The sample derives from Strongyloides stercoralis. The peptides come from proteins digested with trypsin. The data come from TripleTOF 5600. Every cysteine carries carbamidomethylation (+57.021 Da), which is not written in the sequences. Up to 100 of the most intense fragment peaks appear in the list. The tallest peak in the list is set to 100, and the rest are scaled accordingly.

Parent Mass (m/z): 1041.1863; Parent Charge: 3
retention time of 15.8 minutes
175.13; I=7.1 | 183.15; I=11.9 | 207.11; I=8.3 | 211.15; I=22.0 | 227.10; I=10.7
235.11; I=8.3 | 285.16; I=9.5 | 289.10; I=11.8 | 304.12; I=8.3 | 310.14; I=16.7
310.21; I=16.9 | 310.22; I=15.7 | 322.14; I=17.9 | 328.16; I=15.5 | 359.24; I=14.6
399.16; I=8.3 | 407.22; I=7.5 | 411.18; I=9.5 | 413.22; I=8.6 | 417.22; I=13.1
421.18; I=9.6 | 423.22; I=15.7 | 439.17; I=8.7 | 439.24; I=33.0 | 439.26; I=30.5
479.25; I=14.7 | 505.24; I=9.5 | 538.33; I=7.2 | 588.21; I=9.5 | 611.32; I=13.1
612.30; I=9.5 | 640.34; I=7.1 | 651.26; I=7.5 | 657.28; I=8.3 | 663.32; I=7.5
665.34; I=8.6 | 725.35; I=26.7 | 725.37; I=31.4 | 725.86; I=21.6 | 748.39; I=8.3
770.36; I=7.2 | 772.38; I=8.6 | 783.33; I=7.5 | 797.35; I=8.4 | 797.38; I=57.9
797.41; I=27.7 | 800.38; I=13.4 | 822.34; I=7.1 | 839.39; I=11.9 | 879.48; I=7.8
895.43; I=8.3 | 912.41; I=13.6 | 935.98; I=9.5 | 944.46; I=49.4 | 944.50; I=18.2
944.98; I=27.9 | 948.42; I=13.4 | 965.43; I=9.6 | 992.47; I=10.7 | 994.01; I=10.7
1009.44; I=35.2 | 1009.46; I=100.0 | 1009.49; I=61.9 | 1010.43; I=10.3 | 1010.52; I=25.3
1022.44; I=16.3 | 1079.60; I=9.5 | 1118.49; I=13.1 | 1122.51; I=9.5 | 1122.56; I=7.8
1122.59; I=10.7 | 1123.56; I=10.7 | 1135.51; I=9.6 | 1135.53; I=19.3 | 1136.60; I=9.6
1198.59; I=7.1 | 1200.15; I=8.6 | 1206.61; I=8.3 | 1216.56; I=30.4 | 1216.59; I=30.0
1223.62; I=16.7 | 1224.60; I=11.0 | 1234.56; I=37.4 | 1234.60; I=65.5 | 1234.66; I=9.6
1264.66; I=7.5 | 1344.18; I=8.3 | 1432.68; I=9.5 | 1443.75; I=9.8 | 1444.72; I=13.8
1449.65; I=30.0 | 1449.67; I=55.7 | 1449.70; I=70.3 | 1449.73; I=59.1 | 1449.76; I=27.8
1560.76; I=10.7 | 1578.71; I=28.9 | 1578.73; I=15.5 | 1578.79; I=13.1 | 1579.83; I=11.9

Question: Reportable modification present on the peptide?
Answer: The answer is no.

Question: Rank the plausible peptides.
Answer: YASICQQNGLVPIVEPETLPDGEHDLAR
Match probability: 99%
Close rivals: n/a

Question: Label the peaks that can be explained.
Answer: a2 at 207.11, b2 at 235.11, int(NGL) at 285.16, b3 at 322.14, y3 at 359.24, b4-H2O at 417.22, y9++ at 505.24, y5 at 611.32, y11++ at 612.30, y13++ at 725.35, y7 at 797.38, y15++ at 839.39, y8 at 912.41, y17-NH3++ at 935.98, y17++ at 944.46, y18++ at 994.01, y9 at 1009.46, b9 at 1022.44, b10-NH3 at 1118.49, y10 at 1122.56, y10 13C at 1123.56, b10 at 1135.51, b11-H2O at 1216.59, y11 at 1223.62, b11 at 1234.60, y24++ at 1344.18, y13-NH3 at 1432.68, b13 at 1444.72, y13 at 1449.70, y14 at 1578.73

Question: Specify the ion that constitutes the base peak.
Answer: The peak at m/z 1009.46 belongs to y9, i.e. the last 9 residues (PDGEHDLAR), charge 1+.

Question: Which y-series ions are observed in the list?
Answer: y3, y5, y7, y8, y9, y10, y11, y13, y14, y15, y17, y18 and y24.